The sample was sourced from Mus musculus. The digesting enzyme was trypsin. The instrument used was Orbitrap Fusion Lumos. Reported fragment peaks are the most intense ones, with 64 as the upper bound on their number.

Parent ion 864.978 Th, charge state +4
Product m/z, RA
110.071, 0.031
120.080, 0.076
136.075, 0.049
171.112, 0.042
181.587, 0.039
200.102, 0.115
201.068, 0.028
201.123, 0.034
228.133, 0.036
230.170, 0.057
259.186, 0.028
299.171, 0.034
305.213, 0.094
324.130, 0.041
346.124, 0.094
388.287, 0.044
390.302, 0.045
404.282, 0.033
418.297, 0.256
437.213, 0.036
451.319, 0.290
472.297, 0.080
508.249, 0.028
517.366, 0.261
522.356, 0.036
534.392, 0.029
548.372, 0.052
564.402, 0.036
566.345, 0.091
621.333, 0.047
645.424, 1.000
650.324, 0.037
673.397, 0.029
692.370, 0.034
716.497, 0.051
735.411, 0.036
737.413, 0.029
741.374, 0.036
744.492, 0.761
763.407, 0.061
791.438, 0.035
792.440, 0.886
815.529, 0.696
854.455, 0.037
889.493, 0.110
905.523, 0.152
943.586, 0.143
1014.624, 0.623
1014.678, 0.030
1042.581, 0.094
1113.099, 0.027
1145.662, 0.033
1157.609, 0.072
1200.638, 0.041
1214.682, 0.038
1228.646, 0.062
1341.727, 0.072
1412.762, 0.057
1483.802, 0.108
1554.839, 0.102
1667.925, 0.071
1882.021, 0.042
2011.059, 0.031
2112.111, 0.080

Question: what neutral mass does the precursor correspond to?
The calculation (m/z − 1.00728) × 4 returns 3455.883 Da.

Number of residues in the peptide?
27 residues long.

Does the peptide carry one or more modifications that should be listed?
Yes, it bears a TMTpro tag on the N-terminus and a TMTpro tag on K27.

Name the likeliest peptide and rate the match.
[TMTpro]-IVQVAQAMSLTEDVLAAALADHLPEDK[TMTpro]
Conf.: 0.99

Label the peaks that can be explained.
451.319 [y1] | 566.345 [y2] | 792.440 [y4] | 905.523 [y5] | 1042.581 [y6] | 1157.609 [y7] | 1228.646 [y8] | 1341.727 [y9] | 1412.762 [y10] | 1483.802 [y11] | 1554.839 [y12] | 1667.925 [y13] | 1882.021 [y15] | 2011.059 [y16] | 2112.111 [y17] | 1113.099 [y18++] | 418.297 [b1] | 517.366 [b2] | 645.424 [b3] | 744.492 [b4] | 815.529 [b5] | 943.586 [b6] | 1014.624 [b7] | 1145.662 [b8] | 1214.682 [b9-H2O] | 390.302 [a1] | 716.497 [a4] | 171.112 [internal VA] | 200.102 [internal AQ] | 201.123 [internal SL] | 228.133 [internal VQ] | 299.171 [internal QVA] | 324.130 [internal ADH] | 346.124 [internal TED] | 437.213 [internal LADH] | 110.071 [Imm-H] | 305.213 [cleaved tag]

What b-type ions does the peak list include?
b1, b2, b3, b4, b5, b6, b7 and b8.

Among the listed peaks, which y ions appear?
y1, y2, y4, y5, y6, y7, y8, y9, y10, y11, y12, y13, y15, y16, y17 and y18.

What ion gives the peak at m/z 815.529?
At m/z 815.529 the ion is b5, which denotes the first 5 residues (IVQVA), charge 1+.

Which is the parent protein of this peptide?
GPI-anchor transamidase component PIGS (Pigs, Q6PD26), residues 186 to 212.